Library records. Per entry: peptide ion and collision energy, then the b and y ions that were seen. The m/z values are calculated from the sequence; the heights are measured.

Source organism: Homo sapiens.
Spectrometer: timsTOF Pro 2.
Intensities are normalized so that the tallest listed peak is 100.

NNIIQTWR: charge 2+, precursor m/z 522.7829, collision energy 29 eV
1. 342.177 ... 68 b3
2. 361.198 ... 100 y2
3. 590.305 ... 45 y4
4. 703.389 ... 57 y5
5. 816.473 ... 45 y6

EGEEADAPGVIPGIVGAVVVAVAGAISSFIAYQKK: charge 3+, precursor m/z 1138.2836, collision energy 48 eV
1. 275.208 ... 35 y2
2. 316.114 ... 53 b3
3. 403.266 ... 44 y3
4. 516.194 ... 51 b5
5. 631.221 ... 34 b6
6. 702.258 ... 100 b7
7. 856.332 ... 41 b9
8. 955.400 ... 65 b10
9. 990.070 ... 15 y20 2+
10. 1039.604 ... 57 y21 2+
11. 1173.183 ... 29 y24 2+
12. 1184.667 ... 66 y10
13. 1229.725 ... 32 y25 2+
14. 1312.726 ... 22 y12
15. 1335.643 ... 35 b14
16. 1356.297 ... 66 y28 2+
17. 1383.763 ... 18 y13
18. 1391.815 ... 56 y29 2+
19. 1652.937 ... 46 y16

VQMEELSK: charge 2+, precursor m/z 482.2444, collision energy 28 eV
1. 228.134 ... 26 b2
2. 234.145 ... 39 y2
3. 347.229 ... 15 y3
4. 476.271 ... 20 y4
5. 488.217 ... 33 b4
6. 605.314 ... 25 y5
7. 736.355 ... 100 y6
8. 864.413 ... 28 y7

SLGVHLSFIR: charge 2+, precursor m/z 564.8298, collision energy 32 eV
1. 494.272 ... 32 b5
2. 522.303 ... 100 y4
3. 635.388 ... 84 y5
4. 772.446 ... 56 y6
5. 871.515 ... 13 y7
6. 928.536 ... 48 y8

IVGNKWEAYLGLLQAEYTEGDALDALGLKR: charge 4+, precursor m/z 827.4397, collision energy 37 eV
1. 586.404 ... 21 y5
2. 657.441 ... 40 y6
3. 828.959 ... 100 b15 2+
4. 861.439 ... 25 y16 2+
5. 925.468 ... 43 y17 2+
6. 956.589 ... 45 y9
7. 1061.542 ... 98 b9
8. 1067.063 ... 21 y20 2+
9. 1128.637 ... 55 y11
10. 1231.647 ... 49 b11

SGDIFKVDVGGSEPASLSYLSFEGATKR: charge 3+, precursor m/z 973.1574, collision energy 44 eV
1. 373.172 ... 46 b4
2. 475.299 ... 45 y4
3. 504.777 ... 45 y9 2+
4. 520.240 ... 38 b5
5. 532.320 ... 79 y5
6. 586.309 ... 59 y10 2+
7. 629.825 ... 48 y11 2+
8. 648.335 ... 82 b6
9. 661.363 ... 38 y6
10. 686.367 ... 50 y12 2+
11. 694.838 ... 70 b14 2+
12. 729.883 ... 100 y13 2+
13. 730.357 ... 93 b15 2+
14. 747.404 ... 46 b7
15. 808.431 ... 45 y7
16. 813.928 ... 20 y15 2+
17. 862.430 ... 18 b8
18. 873.931 ... 21 b18 2+
19. 895.463 ... 73 y8
20. 978.987 ... 38 y19 2+
21. 1008.547 ... 52 y9
22. 1018.520 ... 18 b10
23. 1028.521 ... 21 y20 2+
24. 1086.034 ... 21 y21 2+
25. 1135.569 ... 50 y22 2+
26. 1171.611 ... 39 y10
27. 1199.616 ... 38 y23 2+
28. 1258.643 ... 61 y11
29. 1273.150 ... 46 y24 2+
30. 1291.616 ... 18 b13
31. 1371.727 ... 20 y12
32. 1546.738 ... 18 b16

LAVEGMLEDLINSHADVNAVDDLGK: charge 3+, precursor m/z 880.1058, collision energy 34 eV
1. 185.128 ... 100 b2
2. 284.197 ... 48 b3
3. 413.239 ... 22 b4
4. 470.261 ... 45 b5
5. 601.301 ... 25 b6
6. 646.341 ... 23 y6
7. 670.826 ... 27 y13 2+
8. 714.385 ... 50 b7
9. 784.389 ... 20 y15 2+
10. 797.401 ... 49 b15 2+
11. 840.931 ... 28 y16 2+
12. 898.445 ... 58 y17 2+
13. 962.966 ... 10 y18 2+
14. 1019.508 ... 50 y19 2+
15. 1085.028 ... 61 y20 2+
16. 1113.539 ... 24 y21 2+
17. 1178.060 ... 12 y22 2+
18. 1227.594 ... 10 y23 2+
19. 1263.113 ... 34 y24 2+
20. 1454.687 ... 23 y14

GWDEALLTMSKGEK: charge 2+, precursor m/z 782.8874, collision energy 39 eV
1. 359.135 ... 94 b3
2. 461.272 ... 31 y4
3. 488.178 ... 81 b4
4. 548.304 ... 69 y5
5. 672.299 ... 31 b6
6. 679.344 ... 94 y6
7. 780.392 ... 100 y7
8. 1006.560 ... 34 y9
9. 1077.597 ... 38 y10
10. 1321.667 ... 34 y12

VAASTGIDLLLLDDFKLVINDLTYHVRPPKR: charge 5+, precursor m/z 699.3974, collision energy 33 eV
1. 329.182 ... 69 b4
2. 497.319 ... 16 y4
3. 577.333 ... 59 y9 2+
4. 600.335 ... 58 b7
5. 633.875 ... 38 y10 2+
6. 691.389 ... 19 y11 2+
7. 715.362 ... 70 b8
8. 748.410 ... 89 y12 2+
9. 804.952 ... 44 y13 2+
10. 828.446 ... 45 b9
11. 854.486 ... 75 y14 2+
12. 889.548 ... 100 y7
13. 911.028 ... 77 y15 2+
14. 941.530 ... 55 b10
15. 975.076 ... 16 y16 2+
16. 1106.124 ... 38 y18 2+
17. 1163.637 ... 38 y19 2+
18. 1220.179 ... 72 y20 2+
19. 1276.721 ... 47 y21 2+